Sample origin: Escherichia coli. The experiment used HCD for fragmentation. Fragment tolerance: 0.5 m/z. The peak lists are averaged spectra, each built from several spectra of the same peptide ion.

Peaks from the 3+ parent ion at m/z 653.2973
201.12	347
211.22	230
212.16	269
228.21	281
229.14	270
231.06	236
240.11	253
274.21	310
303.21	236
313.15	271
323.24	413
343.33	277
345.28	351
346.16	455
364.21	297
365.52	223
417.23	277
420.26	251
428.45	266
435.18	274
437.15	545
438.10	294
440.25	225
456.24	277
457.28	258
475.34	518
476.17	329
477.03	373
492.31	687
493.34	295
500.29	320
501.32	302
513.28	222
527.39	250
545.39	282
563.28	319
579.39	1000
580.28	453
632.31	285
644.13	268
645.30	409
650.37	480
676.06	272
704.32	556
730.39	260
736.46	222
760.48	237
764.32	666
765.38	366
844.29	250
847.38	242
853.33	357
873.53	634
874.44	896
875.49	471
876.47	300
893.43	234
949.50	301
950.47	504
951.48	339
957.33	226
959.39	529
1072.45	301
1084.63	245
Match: EAYAQLSADDEN(+0.98)ASFAVR, probability 0.99
Monoisotopic mass: 1956.8701 Da | Matched intensity: 30% | Backbone bonds with an ion: 11 of 17 | Residues whose order the peaks leave open: E1-A2, L6-D9, D10-E11, V17-R18
Ion assignments: 274.21: y2; 345.28: y3; 492.31: y4; 579.39: y5; 650.37: y6; 765.38: y7; 201.12: b2; 364.21: b3; 435.18: b4; 563.28: b5; 949.50: b9; 475.34: b9++; 346.16: b3-H2O; 417.23: b4-H2O; 493.34: y4 13C; 580.28: y5 13C